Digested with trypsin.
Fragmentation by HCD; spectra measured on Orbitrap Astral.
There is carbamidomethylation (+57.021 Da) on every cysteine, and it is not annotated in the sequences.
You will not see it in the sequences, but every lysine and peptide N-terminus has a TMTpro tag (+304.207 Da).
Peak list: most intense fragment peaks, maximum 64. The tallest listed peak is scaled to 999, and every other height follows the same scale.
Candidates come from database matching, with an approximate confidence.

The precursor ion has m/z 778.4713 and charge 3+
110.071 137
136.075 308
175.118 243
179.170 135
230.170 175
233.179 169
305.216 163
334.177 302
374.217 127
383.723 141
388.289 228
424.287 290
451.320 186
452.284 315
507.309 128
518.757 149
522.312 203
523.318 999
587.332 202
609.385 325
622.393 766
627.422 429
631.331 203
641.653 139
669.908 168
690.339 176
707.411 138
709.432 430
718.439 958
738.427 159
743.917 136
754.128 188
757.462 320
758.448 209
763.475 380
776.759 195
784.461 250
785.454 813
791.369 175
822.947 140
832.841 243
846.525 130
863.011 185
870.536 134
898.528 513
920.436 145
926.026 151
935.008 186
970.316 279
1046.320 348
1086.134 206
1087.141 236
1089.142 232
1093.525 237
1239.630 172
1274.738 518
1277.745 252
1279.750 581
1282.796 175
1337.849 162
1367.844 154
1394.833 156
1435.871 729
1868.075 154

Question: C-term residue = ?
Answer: Lysine [K].

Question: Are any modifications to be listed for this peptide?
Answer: No.

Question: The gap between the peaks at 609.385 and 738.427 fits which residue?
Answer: The difference is 129.042, which corresponds to glutamate (E), residue mass 129.043.

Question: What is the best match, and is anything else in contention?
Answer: FAVYLPPKAETGK, 0.99

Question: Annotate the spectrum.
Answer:
  136.075 immonium Y
  334.177 int(AVY)
  424.287 a1
  451.320 y1
  452.284 b1
  523.318 b2
  609.385 y3
  622.393 b3
  669.908 y7(2+)
  709.432 y8-H2O(2+)
  718.439 y8(2+)
  738.427 y4
  785.454 b4
  863.011 b10(2+)
  870.536 a5
  898.528 b5
  1435.871 y8

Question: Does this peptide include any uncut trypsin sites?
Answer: Count: 1. Location: after K8.

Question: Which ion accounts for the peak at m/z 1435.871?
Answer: Peak m/z 1435.871 -> y8: the last 8 residues (PPKAETGK), charge 1+.

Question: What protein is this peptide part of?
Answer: S-formylglutathione hydrolase (ESD, P10768), residues 32 to 44.

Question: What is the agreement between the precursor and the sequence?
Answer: Compared with the calculated m/z (778.4732), the error amounts to -2.4 ppm.